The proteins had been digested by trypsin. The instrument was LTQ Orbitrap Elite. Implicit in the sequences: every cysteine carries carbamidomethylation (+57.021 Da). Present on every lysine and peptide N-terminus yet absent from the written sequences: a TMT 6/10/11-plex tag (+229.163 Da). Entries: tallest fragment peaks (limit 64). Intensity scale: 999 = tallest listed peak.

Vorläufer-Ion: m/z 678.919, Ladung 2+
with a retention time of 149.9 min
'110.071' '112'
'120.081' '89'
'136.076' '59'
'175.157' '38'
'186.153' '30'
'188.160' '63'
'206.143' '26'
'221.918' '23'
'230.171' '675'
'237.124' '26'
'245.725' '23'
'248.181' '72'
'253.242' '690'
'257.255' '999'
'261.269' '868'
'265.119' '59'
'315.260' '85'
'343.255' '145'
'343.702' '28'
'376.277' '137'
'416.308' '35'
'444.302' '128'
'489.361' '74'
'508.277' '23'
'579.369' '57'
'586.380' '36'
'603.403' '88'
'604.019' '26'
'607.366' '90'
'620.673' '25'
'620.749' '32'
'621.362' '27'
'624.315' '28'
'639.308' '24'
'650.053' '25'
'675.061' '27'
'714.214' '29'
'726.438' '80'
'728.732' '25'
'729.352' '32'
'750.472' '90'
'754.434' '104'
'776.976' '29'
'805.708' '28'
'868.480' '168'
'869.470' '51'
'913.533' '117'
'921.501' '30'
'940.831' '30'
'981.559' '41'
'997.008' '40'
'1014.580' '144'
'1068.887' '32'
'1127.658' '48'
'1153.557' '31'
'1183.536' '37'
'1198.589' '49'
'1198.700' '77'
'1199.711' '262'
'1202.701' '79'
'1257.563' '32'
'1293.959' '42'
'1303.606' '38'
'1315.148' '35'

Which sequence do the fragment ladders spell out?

Precursor record: m/z 678.919 | charge 2+ | neutral mass 1355.823 Da.

The y series goes from the C-terminus, and its starting value is water plus a proton (19.018):
y1 376.277: +357.259 = K(+229.16)
y2 489.361: +113.084 = L/I
y3 603.403: +114.042 = N
y4 750.472: +147.069 = F
y5 913.533: +163.061 = Y
y6 1014.580: +101.047 = T
From the last y ion to the whole peptide (MH+): 342.25 = L/I with the terminal +229.16

Beginning at a proton (1.007), read the b ions from the N-terminus:
b1 343.255: +342.248 = L/I with the terminal +229.16
b2 444.302: +101.047 = T
b3 607.366: +163.064 = Y
b4 754.434: +147.068 = F
b5 868.480: +114.046 = N
b6 981.559: +113.079 = L/I
MH+ minus water minus the last b ion: 357.26 = K(+229.16)

LTYFNLK is the matched peptide, and its calculated mass is 1355.822 Da. Telling L from I takes more than these masses.

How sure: 99%
Peaks accounted for: 120.081 imm(F), 136.076 imm(Y), 230.171 cleaved tag, 315.260 a1, 343.255 b1, 376.277 y1, 416.308 a2, 444.302 b2, 489.361 y2, 579.369 a3, 586.380 y3-NH3, 603.403 y3, 607.366 b3, 726.438 a4, 750.472 y4, 754.434 b4, 868.480 b5, 913.533 y5, 981.559 b6, 1014.580 y6